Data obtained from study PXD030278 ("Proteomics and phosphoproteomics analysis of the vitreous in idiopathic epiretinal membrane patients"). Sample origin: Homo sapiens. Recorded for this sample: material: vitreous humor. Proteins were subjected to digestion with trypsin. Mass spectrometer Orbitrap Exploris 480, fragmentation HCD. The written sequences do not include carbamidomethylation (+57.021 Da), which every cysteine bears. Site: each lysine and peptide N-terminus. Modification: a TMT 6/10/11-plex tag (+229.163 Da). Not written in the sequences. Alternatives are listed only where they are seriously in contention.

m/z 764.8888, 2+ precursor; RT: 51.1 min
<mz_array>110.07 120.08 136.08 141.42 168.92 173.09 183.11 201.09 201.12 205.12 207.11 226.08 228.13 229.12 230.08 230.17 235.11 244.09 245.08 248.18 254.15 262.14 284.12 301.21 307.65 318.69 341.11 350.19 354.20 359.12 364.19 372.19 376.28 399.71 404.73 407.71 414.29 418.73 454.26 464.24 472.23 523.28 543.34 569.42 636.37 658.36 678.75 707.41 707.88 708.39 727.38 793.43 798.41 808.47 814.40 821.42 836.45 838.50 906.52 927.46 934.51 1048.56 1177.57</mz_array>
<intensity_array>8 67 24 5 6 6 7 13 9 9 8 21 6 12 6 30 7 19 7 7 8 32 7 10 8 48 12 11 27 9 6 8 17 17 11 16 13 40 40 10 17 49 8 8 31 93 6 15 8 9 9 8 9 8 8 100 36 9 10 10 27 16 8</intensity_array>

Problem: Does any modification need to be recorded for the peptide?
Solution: Negative.

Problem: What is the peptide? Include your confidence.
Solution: AIEDYINEFSV (prob. 99%)

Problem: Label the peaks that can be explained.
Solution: 205.12 = y2 | 301.21 = b1 | 414.29 = b2 | 543.34 = b3 | 658.36 = b4 | 821.42 = b5 | 934.51 = b6 | 1048.56 = b7 | 793.43 = a5 | 906.52 = a6 | 120.08 = imm F | 136.08 = imm Y | 230.17 = whole tag